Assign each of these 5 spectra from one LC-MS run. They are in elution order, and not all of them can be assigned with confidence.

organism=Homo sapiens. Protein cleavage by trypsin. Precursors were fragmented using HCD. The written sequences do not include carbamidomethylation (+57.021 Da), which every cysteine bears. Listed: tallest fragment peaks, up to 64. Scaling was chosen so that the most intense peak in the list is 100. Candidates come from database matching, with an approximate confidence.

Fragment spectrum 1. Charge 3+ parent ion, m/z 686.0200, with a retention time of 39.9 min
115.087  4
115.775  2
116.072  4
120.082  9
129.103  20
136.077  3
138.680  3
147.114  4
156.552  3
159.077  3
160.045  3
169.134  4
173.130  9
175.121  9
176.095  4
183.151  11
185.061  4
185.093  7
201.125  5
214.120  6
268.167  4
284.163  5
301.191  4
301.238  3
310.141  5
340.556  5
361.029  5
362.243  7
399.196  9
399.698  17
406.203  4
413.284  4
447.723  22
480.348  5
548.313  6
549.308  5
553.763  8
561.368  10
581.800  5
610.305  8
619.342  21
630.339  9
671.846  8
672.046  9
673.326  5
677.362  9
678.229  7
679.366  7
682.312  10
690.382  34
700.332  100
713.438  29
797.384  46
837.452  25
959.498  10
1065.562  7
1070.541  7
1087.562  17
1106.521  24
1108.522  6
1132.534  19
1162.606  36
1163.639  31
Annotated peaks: 120.082: imm F, 129.103: y1-H2O, 147.114: y1, 214.120: internal-AAA, 310.141: internal-DPP, 362.243: y3, 399.196: b7^2+, 447.723: b8^2+, 548.313: y5, 553.763: b10^2+, 610.305: b11^2+, 619.342: y6, 630.339: y12^2+, 690.382: y7, 700.332: b6, 797.384: b7, 837.452: y8, 1065.562: y10, 1106.521: b10
Hits: {"IERGEDPPPDIFAAADSKK": "almost certain"}
Modified residues: none; Precursor error: +5.3 ppm; Bonds covered: 11 of 18

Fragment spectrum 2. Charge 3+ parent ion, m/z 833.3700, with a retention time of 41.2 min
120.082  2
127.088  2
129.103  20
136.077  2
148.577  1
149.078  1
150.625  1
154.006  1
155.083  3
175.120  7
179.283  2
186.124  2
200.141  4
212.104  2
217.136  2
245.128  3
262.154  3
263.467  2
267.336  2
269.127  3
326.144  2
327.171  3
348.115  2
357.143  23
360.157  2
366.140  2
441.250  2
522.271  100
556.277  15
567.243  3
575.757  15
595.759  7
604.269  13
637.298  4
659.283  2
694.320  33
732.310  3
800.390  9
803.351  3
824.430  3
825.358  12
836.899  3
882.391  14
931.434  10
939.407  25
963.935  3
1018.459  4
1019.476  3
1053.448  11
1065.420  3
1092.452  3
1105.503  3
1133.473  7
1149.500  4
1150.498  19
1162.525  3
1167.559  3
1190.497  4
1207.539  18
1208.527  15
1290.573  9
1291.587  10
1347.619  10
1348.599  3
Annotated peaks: 120.082: imm F, 127.088: internal-PG-CO, 136.077: imm Y, 155.083: internal-PG, 175.120: y1, 200.141: b2, 212.104: internal-PN, 245.128: y2-NH3, 262.154: y2, 269.127: internal-GPN, 327.171: b7^2+, 357.143: internal-PGSD, 360.157: internal-DPF, 441.250: b5, 522.271: y4, 556.277: b6, 567.243: y11-NH3^2+, 575.757: y11^2+, 595.759: y12-NH3^2+, 604.269: y12^2+, 637.298: y5, 694.320: y6, 732.310: y15-NH3^2+, 800.390: b8, 825.358: y7, 882.391: y8, 931.434: b9, 939.407: y9, 1018.459: b10, 1053.448: y10, 1092.452: y22-H2O^2+, 1105.503: b11, 1133.473: y11-NH3, 1150.498: y11, 1162.525: b12, 1190.497: y12-NH3, 1207.539: y12, 1291.587: b13, 1348.599: b14
Hits: {"KAPGSDPFMSSGQ[+0.9840]GPNGGMGDPYSR": "highly likely", "KAPGSDPFMSSGQGPNGGMGDPYSR isolated at M+1": "less likely"}
The 1 Da shift has two readings: isotope or deamidation.
Modified residues: deamidation on Q13; Precursor error: +9.7 ppm; Bonds covered: 20 of 24

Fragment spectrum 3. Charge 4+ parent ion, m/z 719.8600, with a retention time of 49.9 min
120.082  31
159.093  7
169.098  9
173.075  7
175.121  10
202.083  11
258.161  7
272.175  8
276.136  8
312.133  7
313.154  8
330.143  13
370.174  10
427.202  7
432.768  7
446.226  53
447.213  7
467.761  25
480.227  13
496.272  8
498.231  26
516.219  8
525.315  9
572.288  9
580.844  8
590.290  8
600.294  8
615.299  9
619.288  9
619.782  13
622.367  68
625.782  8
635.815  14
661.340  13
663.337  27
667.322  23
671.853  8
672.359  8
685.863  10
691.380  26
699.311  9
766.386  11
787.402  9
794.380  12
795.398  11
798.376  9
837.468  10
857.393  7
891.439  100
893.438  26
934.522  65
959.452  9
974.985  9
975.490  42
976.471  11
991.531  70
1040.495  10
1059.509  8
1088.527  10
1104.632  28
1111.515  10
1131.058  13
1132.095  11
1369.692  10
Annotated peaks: 120.082: imm F, 175.121: y1, 202.083: internal-SGG, 276.136: b3, 313.154: internal-APSG, 370.174: internal-PSGGA, 467.761: y10^2+, 496.272: y11^2+, 525.315: y5, 572.288: b6-H2O, 590.290: b6, 622.367: y6, 661.340: b7, 837.468: y9, 934.522: y10, 959.452: b11, 991.531: y11, 1104.632: y12
Hits: {"AGFQSVAPSGGAGASGGAGAAAALGPGGTPGPPVR isolated at M+1": "highly likely"}
Modified residues: none; Bonds covered: 11 of 34

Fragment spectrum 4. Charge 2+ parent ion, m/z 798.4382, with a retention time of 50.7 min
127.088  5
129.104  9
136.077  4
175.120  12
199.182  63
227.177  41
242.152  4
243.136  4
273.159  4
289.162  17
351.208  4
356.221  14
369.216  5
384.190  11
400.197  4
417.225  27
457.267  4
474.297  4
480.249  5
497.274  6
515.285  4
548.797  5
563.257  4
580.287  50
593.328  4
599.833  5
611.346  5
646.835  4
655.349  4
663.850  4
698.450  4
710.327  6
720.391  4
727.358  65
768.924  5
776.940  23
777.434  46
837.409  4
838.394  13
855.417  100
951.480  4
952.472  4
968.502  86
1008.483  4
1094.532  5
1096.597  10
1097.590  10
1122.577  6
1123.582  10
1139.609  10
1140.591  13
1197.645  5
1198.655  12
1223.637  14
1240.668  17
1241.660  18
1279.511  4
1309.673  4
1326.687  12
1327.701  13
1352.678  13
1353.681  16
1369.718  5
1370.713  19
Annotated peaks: 129.104: a1, 136.077: imm Y, 175.120: y1, 242.152: internal-LQ, 243.136: internal-LE, 289.162: y2, 400.197: y3-NH3, 417.225: y3, 548.797: y8^2+, 563.257: y4-NH3, 580.287: y4, 611.346: b5-NH3, 663.850: y10^2+, 710.327: y5-NH3, 720.391: y11^2+, 727.358: y5, 838.394: y6-NH3, 855.417: y6, 951.480: y7-NH3, 968.502: y7, 1096.597: y8, 1197.645: y9, 1309.673: y10-NH3, 1326.687: y10, 1327.701: y10 iso1
Hits: {"[+43.0058]-LLETKLQFYQNR": "more likely than not", "LLETK[+43.0058]LQFYQNR": "less likely"}
Same sequence; the site is what is uncertain.

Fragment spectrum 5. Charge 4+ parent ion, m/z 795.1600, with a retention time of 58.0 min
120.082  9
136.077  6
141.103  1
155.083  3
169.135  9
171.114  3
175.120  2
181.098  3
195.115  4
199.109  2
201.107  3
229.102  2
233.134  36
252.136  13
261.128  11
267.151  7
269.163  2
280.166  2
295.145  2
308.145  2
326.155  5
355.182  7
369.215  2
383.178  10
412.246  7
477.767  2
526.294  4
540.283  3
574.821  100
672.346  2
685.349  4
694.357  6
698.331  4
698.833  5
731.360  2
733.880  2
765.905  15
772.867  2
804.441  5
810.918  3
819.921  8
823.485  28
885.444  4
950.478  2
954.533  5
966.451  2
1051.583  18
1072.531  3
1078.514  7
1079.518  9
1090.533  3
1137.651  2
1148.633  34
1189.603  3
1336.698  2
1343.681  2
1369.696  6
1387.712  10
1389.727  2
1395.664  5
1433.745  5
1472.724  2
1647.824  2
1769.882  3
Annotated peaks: 155.083: internal-GP, 171.114: internal-VA, 175.120: y1, 181.098: internal-PT-H2O, 195.115: internal-PP, 199.109: internal-PT, 201.107: internal-MP-CO, 229.102: internal-MP, 233.134: a2, 252.136: internal-PPG, 261.128: b2, 326.155: internal-MPP, 369.215: internal-PTVA, 383.178: internal-PPGM, 412.246: y8^2+, 477.767: y9^2+, 526.294: y10^2+, 574.821: y11^2+, 765.905: y15^2+, 823.485: y8, 954.533: y9, 1051.583: y10, 1148.633: y11, 1336.698: y13, 1433.745: y14, 1647.824: b17
Hits: {"M[+15.9949]IPTVAANIHPSGSGPTPPGMPPMPGNILGPR": "highly likely"}
Modified residues: oxidation on M1; Precursor error: +5.5 ppm; Bonds covered: 9 of 31